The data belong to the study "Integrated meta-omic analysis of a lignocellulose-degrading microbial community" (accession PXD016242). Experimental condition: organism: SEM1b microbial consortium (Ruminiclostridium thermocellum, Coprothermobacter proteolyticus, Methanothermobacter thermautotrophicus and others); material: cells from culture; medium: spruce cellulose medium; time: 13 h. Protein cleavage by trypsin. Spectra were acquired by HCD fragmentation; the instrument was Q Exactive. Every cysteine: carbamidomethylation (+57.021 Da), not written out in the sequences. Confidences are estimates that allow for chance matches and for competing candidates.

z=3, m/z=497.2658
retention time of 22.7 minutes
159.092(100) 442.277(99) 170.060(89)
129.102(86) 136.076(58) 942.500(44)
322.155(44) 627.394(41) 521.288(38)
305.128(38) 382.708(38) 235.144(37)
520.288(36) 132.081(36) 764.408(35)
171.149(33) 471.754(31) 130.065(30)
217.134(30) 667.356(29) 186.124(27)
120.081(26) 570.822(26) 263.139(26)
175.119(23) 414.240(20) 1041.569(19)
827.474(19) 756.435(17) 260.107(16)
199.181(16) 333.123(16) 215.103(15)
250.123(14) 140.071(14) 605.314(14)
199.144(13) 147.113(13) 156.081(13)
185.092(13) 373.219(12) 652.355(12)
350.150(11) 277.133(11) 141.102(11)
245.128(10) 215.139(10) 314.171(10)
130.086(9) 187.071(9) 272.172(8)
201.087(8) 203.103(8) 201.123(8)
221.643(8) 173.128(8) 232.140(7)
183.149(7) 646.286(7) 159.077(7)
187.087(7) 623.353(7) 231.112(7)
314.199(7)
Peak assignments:
175.119  y1
232.140  y2
442.277  y4
221.643  y4 2+
627.394  y6
314.199  y6 2+
756.435  y7
827.474  y8
414.240  y8 2+
942.500  y9
471.754  y9 2+
1041.569  y10
521.288  y10 2+
570.822  y11 2+
652.355  y12 2+
350.150  b2
322.155  a2
159.077  DA-CO internal
171.149  VV-CO internal
186.124  GK internal
187.071  DA internal
199.144  VV internal
201.087  AE internal
215.103  VD internal
235.144  YV-CO internal
263.139  YV internal
314.171  VVD internal
136.076  immonium Y
159.092  immonium W
Possible sequences:
1. WYVVDAEGKPLGR | almost certain
Mods: none
Formula: C69H104N18O19
Calculated mass: 1488.7725 Da
Mass error: +2.0 ppm
Intensity explained: 52%
Bonds covered: 10 of 12
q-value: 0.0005
Protein: Large ribosomal subunit protein uL13 (rplM, A3DGC5)
Position in protein: 16-28
Protein's organism: Acetivibrio thermocellus
Order taken from the database: G8-K9, P10-L11